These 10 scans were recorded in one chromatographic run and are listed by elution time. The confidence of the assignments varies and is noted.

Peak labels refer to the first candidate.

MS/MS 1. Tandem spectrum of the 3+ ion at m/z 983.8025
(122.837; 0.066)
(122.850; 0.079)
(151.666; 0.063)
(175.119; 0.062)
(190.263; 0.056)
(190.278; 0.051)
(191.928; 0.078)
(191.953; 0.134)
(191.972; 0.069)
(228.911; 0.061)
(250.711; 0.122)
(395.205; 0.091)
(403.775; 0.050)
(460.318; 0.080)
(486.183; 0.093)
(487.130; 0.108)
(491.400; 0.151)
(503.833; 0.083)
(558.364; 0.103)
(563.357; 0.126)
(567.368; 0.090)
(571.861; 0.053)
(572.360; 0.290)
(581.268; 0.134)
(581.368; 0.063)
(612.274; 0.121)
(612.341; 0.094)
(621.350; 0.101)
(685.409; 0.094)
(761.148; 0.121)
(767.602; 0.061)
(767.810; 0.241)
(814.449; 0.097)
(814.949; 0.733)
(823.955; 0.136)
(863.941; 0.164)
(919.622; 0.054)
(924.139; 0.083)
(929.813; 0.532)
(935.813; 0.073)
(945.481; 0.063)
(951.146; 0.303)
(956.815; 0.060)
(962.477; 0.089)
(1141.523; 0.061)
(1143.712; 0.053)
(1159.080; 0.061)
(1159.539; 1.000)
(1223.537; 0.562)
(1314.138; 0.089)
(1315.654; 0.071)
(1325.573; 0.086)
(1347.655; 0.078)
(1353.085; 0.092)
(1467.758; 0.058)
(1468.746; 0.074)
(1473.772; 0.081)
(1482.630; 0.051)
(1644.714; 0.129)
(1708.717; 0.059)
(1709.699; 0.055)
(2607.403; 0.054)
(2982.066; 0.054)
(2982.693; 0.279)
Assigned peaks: 175.119 = y1, 395.205 = y3, 403.775 = b2-H3PO4++, 460.318 = b3-H3PO4++, 486.183 = internal PESGD, 503.833 = b4-H3PO4++, 572.360 = b5-H3PO4++, 581.268 = y5, 612.274 = y11++, 612.341 = b5-H2O++, 621.350 = b5++, 685.409 = b7-H3PO4++, 814.949 = b10-H3PO4++, 863.941 = b10++, 919.622 = b3-H3PO4, 951.146 = precursor-H3PO4+++, 962.477 = precursor-CH4SO+++, 1143.712 = b5-H3PO4, 1159.539 = y11-CH4SO, 1223.537 = y11, 1482.630 = y14, 1644.714 = y16-CH4SO, 1708.717 = y16
Likeliest peptide: (+304.21)-K(+304.21)S(+79.97)ISHPESGDPPTM(+15.99)AEGEGYR (fairly confident)
Error: -0.5 ppm

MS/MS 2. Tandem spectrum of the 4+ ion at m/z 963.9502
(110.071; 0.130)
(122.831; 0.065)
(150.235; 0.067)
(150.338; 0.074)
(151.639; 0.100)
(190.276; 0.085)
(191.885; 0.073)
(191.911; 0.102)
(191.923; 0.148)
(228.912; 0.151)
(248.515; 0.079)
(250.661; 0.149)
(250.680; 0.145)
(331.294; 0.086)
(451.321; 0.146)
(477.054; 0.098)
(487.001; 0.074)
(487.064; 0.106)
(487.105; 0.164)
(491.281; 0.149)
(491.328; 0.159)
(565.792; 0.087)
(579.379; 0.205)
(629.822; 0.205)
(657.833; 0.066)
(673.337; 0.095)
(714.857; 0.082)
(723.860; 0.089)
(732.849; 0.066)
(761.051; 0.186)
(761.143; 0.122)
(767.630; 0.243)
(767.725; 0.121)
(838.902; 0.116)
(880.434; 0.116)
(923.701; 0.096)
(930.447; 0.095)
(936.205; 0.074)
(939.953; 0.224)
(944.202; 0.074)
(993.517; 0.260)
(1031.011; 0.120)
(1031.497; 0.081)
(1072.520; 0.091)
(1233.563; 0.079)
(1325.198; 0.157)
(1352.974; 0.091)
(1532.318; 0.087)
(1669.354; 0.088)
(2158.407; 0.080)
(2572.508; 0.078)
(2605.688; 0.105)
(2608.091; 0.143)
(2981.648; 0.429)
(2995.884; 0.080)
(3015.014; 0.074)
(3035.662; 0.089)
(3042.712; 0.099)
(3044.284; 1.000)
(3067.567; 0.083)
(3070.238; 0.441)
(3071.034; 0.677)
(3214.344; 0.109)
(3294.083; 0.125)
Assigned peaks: 110.071 = imm H, 451.321 = y1, 565.792 = b8++, 579.379 = y2, 629.822 = b9++, 673.337 = b10++, 714.857 = b11-H2O++, 723.860 = b11++, 838.902 = b13-H2O++, 880.434 = b6, 939.953 = b15++, 993.517 = b7, 1031.011 = y17-H3PO4++
Likeliest peptide: (+304.21)-TNSDSALHQSTM(+15.99)TPSQAESFTGGS(+79.97)QDAHQK(+304.21) (doubtful); or (+304.21)-TNSDSALHQSTM(+15.99)TPSQAESFT(+79.97)GGSQDAHQK(+304.21) (doubtful); or (+304.21)-TNSDSALHQSTM(+15.99)TPSQAES(+79.97)FTGGSQDAHQK(+304.21) (doubtful); or (+304.21)-TNSDSALHQSTM(+15.99)T(+79.97)PSQAESFTGGSQDAHQK(+304.21) (doubtful)

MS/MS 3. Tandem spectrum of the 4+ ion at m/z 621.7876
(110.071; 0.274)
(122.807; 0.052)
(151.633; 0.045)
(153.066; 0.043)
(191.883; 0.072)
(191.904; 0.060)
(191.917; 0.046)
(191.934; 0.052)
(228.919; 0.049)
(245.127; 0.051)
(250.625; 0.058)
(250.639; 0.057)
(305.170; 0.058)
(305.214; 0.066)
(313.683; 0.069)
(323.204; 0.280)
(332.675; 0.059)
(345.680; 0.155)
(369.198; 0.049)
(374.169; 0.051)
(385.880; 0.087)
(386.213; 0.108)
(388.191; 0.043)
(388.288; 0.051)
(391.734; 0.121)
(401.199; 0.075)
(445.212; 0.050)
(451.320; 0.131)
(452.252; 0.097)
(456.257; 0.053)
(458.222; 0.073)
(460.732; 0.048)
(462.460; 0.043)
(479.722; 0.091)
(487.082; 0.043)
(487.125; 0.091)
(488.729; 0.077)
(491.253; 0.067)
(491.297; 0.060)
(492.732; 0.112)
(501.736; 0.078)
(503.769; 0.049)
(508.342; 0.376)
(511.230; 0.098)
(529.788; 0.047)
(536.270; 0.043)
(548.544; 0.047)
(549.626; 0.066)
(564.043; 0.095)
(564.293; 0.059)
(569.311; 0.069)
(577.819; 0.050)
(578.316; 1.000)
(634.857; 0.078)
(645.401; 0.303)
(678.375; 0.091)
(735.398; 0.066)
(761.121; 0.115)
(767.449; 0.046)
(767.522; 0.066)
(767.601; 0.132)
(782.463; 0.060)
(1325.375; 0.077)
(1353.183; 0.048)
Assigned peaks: 110.071 = imm H, 245.127 = internal PF, 305.214 = cleaved tag, 323.204 = y3++, 374.169 = internal PFE, 385.880 = y7+++, 386.213 = y7+++ M+1, 391.734 = y4++, 451.320 = y1, 452.252 = b1, 456.257 = y5++, 508.342 = y2, 511.230 = internal PFEH, 529.788 = y6++, 569.311 = y7-H2O++, 578.316 = y7++, 634.857 = y8++, 645.401 = y3, 678.375 = y9++, 735.398 = y10++, 782.463 = y4
Likeliest peptide: (+304.21)-M(+15.99)S(+79.97)TS(+79.97)QNSIPFEHHGK(+304.21) (tentative); or (+304.21)-M(+15.99)S(+79.97)T(+79.97)SQNSIPFEHHGK(+304.21) (doubtful); or (+304.21)-M(+15.99)ST(+79.97)S(+79.97)QNSIPFEHHGK(+304.21) (doubtful)

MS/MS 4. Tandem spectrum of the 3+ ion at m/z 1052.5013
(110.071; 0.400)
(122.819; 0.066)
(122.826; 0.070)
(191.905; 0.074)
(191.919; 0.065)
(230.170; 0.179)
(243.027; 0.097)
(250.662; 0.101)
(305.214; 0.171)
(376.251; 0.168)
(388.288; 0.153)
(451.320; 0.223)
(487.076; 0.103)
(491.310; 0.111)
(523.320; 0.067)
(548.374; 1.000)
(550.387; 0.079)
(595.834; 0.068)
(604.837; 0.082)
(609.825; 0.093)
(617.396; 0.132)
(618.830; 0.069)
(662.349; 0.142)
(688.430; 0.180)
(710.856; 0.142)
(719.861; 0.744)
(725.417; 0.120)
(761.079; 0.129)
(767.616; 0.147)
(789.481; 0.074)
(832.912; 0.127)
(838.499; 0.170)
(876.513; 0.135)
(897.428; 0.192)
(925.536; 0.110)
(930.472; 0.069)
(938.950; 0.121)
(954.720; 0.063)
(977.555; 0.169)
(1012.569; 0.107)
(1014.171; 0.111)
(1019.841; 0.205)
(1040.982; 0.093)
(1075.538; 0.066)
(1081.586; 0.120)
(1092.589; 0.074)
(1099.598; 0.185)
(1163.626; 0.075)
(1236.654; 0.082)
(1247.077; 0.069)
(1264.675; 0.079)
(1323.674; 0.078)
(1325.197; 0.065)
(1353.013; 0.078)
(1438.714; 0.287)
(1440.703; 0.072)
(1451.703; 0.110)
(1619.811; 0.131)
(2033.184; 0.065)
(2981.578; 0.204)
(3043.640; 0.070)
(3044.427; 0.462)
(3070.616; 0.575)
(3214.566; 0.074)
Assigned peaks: 110.071 = imm H, 305.214 = cleaved tag, 376.251 = b1, 451.320 = y1, 523.320 = b2, 548.374 = y2, 609.825 = b9-H2O++, 617.396 = y3-H3PO4, 618.830 = b9++, 662.349 = b10++, 688.430 = y4-H3PO4, 710.856 = b11-H2O++, 719.861 = b11++, 725.417 = b4, 789.481 = y5-H3PO4, 832.912 = b13++, 838.499 = b5, 876.513 = y6-H3PO4, 897.428 = b14++, 925.536 = b6, 938.950 = b15-H2O++, 977.555 = y7-H3PO4, 1012.569 = b7, 1019.841 = precursor-H3PO4+++, 1040.982 = b17++, 1075.538 = y7, 1081.586 = b8-H2O, 1092.589 = y8-H3PO4, 1099.598 = b8, 1163.626 = y9-H3PO4, 1236.654 = b9, 1264.675 = y10-H3PO4, 1323.674 = b10, 1438.714 = b11, 1619.811 = y13-H3PO4
Likeliest peptide: (+304.21)-AFTTISSSHSDPEETADTSTAS(+79.97)PK(+304.21) (confident)
Error: -0.6 ppm

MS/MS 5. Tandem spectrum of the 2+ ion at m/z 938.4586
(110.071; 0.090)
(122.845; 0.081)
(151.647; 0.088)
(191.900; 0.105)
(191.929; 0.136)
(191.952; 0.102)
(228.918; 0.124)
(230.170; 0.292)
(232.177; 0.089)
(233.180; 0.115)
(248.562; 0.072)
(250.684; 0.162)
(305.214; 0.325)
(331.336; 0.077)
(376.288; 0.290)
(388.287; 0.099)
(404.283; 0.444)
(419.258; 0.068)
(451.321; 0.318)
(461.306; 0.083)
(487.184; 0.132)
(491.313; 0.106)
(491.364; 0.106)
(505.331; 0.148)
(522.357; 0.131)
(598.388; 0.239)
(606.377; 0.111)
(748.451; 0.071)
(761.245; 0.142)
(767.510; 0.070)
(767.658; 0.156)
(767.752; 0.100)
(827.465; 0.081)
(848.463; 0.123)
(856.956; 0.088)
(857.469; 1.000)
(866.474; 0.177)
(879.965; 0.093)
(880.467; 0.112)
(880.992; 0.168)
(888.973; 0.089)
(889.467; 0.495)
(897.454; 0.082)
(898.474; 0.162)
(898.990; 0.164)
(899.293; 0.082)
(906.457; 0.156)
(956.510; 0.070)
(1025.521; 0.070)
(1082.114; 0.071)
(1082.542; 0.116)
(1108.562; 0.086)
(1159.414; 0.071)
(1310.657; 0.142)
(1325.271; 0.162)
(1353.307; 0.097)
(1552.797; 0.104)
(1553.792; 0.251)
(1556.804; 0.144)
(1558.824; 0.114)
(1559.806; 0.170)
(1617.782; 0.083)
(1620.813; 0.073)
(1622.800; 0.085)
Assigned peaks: 305.214 = cleaved tag, 376.288 = a1, 404.283 = b1, 451.321 = y1, 505.331 = b2, 598.388 = y2, 606.377 = b3, 827.465 = y4, 889.467 = precursor-H3PO4++, 906.457 = precursor-CH4SO++, 956.510 = y5, 1025.521 = y6-H3PO4
Likeliest peptide: (+304.21)-VTTM(+15.99)S(+79.97)ENDFK(+304.21) (confident)
Error: +2.4 ppm

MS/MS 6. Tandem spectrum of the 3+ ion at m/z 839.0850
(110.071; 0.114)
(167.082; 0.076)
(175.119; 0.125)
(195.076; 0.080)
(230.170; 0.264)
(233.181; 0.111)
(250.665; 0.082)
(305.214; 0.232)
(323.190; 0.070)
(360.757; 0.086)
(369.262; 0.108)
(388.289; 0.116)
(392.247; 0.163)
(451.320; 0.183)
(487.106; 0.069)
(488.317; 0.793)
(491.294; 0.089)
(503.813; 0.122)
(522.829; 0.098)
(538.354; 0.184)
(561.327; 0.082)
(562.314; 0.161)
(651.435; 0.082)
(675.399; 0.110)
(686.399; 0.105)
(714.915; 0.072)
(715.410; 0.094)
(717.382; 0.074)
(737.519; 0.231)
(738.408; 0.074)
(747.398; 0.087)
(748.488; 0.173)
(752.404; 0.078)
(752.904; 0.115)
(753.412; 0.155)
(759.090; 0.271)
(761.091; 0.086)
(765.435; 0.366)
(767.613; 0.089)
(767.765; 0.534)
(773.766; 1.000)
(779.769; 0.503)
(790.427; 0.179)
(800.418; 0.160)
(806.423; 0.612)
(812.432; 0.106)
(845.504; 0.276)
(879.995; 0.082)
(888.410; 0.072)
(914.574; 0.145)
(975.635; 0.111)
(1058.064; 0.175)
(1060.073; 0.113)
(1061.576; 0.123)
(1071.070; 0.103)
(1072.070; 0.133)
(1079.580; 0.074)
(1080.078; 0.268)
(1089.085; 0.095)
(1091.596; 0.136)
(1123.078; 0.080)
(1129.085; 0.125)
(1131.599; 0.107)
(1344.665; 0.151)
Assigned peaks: 175.119 = y1, 305.214 = cleaved tag, 360.757 = y3++, 392.247 = b1, 488.317 = y6++, 522.829 = y7-H3PO4++, 562.314 = b3-H3PO4, 675.399 = b4-H3PO4, 686.399 = y10-H3PO4++, 714.915 = y11-H3PO4++, 715.410 = y11-H3PO4++ M+1, 765.435 = y12-H3PO4++, 790.427 = b5-H3PO4, 806.423 = precursor-H3PO4+++, 888.410 = b5, 975.635 = y6
Likeliest peptide: (+304.21)-STS(+79.97)IDTGPTES(+79.97)PASLK(+304.21)R (leaning); or (+304.21)-ST(+79.97)SIDTGPTES(+79.97)PASLK(+304.21)R (doubtful)

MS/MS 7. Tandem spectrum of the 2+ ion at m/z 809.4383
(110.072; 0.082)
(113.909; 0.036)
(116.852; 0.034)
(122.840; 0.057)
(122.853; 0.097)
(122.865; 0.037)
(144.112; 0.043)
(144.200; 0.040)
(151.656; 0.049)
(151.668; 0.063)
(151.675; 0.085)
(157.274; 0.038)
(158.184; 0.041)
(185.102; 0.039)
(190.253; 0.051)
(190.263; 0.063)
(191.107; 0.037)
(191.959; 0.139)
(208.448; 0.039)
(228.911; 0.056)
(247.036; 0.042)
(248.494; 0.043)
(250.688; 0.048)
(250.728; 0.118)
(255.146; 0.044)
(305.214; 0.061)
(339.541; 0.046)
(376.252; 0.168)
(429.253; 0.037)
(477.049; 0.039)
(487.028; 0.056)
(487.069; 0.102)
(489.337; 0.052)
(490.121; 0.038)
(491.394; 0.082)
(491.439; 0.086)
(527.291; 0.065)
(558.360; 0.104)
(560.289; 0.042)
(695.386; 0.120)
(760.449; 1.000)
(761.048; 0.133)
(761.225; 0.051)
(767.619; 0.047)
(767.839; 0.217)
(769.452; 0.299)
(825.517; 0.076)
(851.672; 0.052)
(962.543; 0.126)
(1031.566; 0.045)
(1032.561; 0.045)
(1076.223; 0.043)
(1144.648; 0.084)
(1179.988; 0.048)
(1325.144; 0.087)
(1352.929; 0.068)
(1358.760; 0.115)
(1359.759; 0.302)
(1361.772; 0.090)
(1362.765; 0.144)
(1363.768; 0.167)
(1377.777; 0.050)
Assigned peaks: 255.146 = y2-NH3, 305.214 = cleaved tag, 376.252 = b1, 489.337 = b2, 527.291 = y5, 558.360 = b3-H3PO4, 695.386 = y7, 760.449 = precursor-H3PO4++, 825.517 = b6-H3PO4, 962.543 = y10, 1031.566 = y11-H3PO4, 1032.561 = y11-H3PO4 M+1, 1144.648 = y12-H3PO4
Likeliest peptide: (+304.21)-AIS(+79.97)GPLPAPASPR (fairly confident)
Error: +0.5 ppm

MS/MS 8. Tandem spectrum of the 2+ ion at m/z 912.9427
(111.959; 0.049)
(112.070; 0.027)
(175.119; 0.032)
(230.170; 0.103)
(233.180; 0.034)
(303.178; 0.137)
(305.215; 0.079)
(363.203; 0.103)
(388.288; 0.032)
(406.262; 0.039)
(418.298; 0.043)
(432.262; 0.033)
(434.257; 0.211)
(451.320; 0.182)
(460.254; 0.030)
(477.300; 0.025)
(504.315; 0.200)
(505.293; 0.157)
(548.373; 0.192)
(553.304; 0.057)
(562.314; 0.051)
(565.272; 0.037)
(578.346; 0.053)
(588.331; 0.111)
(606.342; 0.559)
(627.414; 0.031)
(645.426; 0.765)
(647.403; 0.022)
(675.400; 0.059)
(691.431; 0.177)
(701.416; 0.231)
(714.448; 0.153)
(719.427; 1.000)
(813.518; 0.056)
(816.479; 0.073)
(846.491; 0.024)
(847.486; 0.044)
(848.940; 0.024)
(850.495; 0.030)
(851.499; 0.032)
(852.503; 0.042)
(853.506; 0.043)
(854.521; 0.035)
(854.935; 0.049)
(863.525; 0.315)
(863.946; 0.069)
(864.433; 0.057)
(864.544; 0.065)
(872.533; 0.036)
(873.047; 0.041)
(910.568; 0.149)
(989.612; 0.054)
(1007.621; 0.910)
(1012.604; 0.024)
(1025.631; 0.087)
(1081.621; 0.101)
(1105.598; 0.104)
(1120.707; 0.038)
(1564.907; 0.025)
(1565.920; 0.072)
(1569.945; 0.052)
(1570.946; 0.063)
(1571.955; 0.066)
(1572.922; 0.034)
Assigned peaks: 175.119 = y1, 303.178 = y2, 305.215 = cleaved tag, 418.298 = b1, 565.272 = y4, 863.946 = precursor-H3PO4++
Likeliest peptide: (+304.21)-LTSVS(+79.97)SSVDFDQR (doubtful); or (+304.21)-LTS(+79.97)VSSSVDFDQR (doubtful); or (+304.21)-LTSVSS(+79.97)SVDFDQR (doubtful); or (+304.21)-LTSVSSS(+79.97)VDFDQR (doubtful)

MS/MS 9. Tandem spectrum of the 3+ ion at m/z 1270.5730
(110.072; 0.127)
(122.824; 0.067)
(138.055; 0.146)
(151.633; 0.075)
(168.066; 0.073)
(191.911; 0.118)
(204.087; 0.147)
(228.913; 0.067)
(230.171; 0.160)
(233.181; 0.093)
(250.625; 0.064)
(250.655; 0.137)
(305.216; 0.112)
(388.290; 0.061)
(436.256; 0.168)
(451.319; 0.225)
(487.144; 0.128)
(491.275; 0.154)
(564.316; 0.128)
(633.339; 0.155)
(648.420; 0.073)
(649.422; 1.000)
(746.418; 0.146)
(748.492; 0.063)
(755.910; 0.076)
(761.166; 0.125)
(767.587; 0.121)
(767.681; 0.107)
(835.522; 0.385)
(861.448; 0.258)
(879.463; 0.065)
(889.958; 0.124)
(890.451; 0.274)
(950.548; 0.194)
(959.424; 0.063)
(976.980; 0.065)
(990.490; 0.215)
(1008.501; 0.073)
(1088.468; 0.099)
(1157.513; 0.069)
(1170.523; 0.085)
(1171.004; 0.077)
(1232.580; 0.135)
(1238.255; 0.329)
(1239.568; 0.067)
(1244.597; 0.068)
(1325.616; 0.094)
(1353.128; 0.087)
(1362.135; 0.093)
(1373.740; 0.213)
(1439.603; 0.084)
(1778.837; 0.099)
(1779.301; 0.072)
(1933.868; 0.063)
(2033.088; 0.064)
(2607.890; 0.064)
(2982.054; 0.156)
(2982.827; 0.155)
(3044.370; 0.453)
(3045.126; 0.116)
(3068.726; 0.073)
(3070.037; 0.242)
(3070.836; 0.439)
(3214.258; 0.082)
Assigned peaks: 110.072 = imm H, 305.216 = cleaved tag, 436.256 = b1, 451.319 = y1, 564.316 = b2, 633.339 = b3-H3PO4, 649.422 = y3, 746.418 = b4-H3PO4, 748.492 = y4, 835.522 = y5, 861.448 = y12++, 889.958 = y13++, 959.424 = b5, 990.490 = b6-H3PO4, 1088.468 = b6, 1353.128 = y21-NH3++
Likeliest peptide: (+304.21)-MQS(+79.97)LDEPWTEEEGDGPDHPYYNSVPTK(+304.21) (confident)
Error: -3.4 ppm

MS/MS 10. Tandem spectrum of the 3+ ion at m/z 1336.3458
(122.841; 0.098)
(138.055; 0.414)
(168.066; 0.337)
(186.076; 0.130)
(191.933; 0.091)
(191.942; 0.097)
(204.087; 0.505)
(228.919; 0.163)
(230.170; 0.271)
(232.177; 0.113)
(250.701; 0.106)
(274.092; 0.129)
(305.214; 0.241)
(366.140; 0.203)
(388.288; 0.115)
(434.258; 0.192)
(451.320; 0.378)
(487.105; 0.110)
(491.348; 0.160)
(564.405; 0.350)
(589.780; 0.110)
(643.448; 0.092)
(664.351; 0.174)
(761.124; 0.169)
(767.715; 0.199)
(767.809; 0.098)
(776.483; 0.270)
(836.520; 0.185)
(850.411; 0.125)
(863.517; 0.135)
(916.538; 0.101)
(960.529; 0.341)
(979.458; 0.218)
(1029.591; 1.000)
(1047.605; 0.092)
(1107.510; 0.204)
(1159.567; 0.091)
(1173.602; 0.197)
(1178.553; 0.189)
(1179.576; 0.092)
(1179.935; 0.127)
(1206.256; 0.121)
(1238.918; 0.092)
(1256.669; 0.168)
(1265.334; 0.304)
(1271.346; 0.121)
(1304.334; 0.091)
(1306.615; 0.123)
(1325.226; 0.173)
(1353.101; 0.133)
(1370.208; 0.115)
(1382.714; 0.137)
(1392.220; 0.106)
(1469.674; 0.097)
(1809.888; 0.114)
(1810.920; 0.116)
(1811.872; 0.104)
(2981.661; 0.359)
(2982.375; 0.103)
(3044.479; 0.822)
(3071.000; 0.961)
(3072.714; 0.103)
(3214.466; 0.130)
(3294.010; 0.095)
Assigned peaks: 305.214 = cleaved tag, 434.258 = b1, 451.320 = y1, 564.405 = y2, 643.448 = internal PK(+304.21)I, 664.351 = b3, 776.483 = y4, 836.520 = y10-H3PO4++, 850.411 = b5, 863.517 = y5, 916.538 = y11-H3PO4++, 979.458 = b6, 1029.591 = y7-H3PO4, 1107.510 = b7, 1178.553 = b8, 1306.615 = b9, 1469.674 = b10, 1809.888 = b13, 3214.466 = b22-NH3
Likeliest peptide: (+304.21)-ETEGEEQAQYLQVTS(+79.97)C(+57.02)PK(+304.21)IPS(+79.97)SPDLK(+304.21) (leaning); or (+304.21)-ETEGEEQAQYLQVT(+79.97)SC(+57.02)PK(+304.21)IPS(+79.97)SPDLK(+304.21) (doubtful)

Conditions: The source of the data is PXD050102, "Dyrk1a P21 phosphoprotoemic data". The sample under study is from Mus musculus. The sample: material: whole brain; time: postnatal day 21; extract: phosphopeptide immunoaffinity enrichment. Digestion was done with trypsin. Instrument used: Orbitrap Fusion. Fragmentation used: HCD.